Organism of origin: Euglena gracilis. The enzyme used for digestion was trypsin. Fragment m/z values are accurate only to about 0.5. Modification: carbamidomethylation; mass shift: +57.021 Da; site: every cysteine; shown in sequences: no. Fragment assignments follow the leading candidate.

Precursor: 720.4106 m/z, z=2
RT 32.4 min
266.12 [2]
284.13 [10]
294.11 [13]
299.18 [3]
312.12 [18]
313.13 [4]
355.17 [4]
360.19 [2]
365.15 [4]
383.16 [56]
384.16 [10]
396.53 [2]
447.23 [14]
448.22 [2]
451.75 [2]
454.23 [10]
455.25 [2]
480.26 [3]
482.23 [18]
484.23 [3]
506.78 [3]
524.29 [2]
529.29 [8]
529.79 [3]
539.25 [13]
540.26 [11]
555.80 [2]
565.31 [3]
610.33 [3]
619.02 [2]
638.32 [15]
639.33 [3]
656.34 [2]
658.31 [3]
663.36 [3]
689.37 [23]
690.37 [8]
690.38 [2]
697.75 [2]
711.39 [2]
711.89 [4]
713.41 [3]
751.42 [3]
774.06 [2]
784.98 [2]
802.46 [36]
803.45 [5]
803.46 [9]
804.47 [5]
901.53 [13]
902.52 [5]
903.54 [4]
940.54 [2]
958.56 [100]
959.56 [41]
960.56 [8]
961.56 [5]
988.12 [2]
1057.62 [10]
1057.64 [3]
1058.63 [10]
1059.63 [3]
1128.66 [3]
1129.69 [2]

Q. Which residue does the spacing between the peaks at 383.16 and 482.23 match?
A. The step is 99.07; valine (V) has residue mass 99.07 and matches it.

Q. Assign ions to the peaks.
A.
360.19 → y_3
447.23 → y_4
689.37 → y_5
802.46 → y_6
901.53 → y_7
958.56 → y_8
1057.62 → y_9
529.29 → y_9²⁺
1128.66 → y_10
312.12 → b_3
383.16 → b_4
482.23 → b_5
539.25 → b_6
638.32 → b_7
751.42 → b_8
940.54 → y_8-H2O
294.11 → b_3-H2O
365.15 → b_4-H2O
284.13 → a_3
355.17 → a_4
454.23 → a_5
610.33 → a_7
711.39 → precursor-H2O²⁺
384.16 → b_4+i
448.22 → y_4+i
639.33 → b_7+i
690.37 → y_5+i
803.45 → y_6+i
902.52 → y_7+i
959.56 → y_8+i
1129.69 → y_10+i

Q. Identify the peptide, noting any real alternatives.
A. (-17.03)-QTVAVGVIK(+114.04)SVNK - 0.98